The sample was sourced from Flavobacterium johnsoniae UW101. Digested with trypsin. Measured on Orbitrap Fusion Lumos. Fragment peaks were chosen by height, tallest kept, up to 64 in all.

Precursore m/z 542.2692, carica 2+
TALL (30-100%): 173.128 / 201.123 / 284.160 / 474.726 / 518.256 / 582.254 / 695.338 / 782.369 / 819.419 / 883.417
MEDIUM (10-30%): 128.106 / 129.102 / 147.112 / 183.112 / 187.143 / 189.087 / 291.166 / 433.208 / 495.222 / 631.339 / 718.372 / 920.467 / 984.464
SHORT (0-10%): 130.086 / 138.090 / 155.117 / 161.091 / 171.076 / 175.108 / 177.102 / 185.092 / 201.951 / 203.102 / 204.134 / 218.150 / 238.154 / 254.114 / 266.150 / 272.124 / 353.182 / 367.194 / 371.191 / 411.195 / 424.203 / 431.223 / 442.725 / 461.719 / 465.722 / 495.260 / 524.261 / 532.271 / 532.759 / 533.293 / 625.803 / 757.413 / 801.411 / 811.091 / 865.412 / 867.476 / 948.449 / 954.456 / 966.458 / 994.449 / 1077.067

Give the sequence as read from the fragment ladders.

Taking the precursor at m/z 542.2692 with its charge of 2+, we get a neutral mass of 1082.524 Da.

y ions, from the C-terminus, starting at water plus a proton (19.018):
y1 147.112: +128.094 = K
y2 204.134: +57.022 = G
y3 291.166: +87.032 = S
y5 495.222: +204.056 = possibly G + M(+15.99) (order not shown)
y6 582.254: +87.032 = S
y7 695.338: +113.084 = L/I
y8 782.369: +87.031 = S
y9 883.417: +101.048 = T
y10 984.464: +101.047 = T
MH+ - last y ion: 99.07 = V

From these steps alone: VTTSLS<gap 204.056>SGK. Read L as L or I.

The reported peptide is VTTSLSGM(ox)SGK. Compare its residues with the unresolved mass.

204.056 Da is GM(ox), whose residues add up to 204.057.
Calculated mass 1082.528 Da; observed 1082.524 Da.

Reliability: confident, 99%
Peak labels: 129.102 y(1)-H2O, 130.086 y(1)-NH3, 147.112 y(1), 161.091 int. TS-CO, 171.076 int. TS-H2O, 173.128 a(2), 175.108 int. TT-CO, 183.112 b(2)-H2O, 185.092 int. TT-H2O, 189.087 int. TS, 201.123 b(2), 203.102 int. TT, 204.134 y(2), 284.160 b(3)-H2O, 291.166 y(3), 371.191 b(4)-H2O, 431.223 y(5)-CH4SO, 433.208 y(9)-H2O 2+, 495.222 y(5), 518.256 y(6)-CH4SO, 582.254 y(6), 631.339 y(7)-CH4SO, 695.338 y(7), 718.372 y(8)-CH4SO, 782.369 y(8), 819.419 y(9)-CH4SO, 865.412 y(9)-H2O, 883.417 y(9), 920.467 y(10)-CH4SO, 966.458 y(10)-H2O, 984.464 y(10)